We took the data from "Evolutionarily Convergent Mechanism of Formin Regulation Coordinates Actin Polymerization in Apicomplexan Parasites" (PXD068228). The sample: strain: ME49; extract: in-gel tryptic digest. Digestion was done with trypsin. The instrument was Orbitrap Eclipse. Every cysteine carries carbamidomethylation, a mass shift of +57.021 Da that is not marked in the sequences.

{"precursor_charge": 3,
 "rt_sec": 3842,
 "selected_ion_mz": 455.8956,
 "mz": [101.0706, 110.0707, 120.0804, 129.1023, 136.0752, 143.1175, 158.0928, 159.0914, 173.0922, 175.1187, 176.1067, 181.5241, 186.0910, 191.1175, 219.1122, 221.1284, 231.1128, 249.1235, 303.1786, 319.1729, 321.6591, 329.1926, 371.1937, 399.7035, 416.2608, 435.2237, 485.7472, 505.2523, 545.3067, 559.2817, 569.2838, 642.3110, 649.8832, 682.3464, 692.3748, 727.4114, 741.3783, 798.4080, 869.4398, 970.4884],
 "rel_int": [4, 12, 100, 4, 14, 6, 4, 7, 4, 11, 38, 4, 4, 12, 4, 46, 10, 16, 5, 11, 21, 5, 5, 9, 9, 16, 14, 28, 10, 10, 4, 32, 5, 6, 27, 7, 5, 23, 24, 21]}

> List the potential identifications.
FTFTAGVHWSGR (very strong, 99%)

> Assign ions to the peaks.
110.07: H immonium
120.08: F immonium
158.09: y1-NH3
159.09: W immonium
173.09: internal-TA
175.12: y1
221.13: a2
231.11: b2-H2O
249.12: b2
319.17: y3
321.66: y5 2+
371.19: y6 2+
399.70: y7 2+
435.22: y8 2+
485.75: y9 2+
505.25: y4
559.28: y10 2+
642.31: y5
741.38: y6
798.41: y7
869.44: y8
970.49: y9

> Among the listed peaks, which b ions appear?
b2.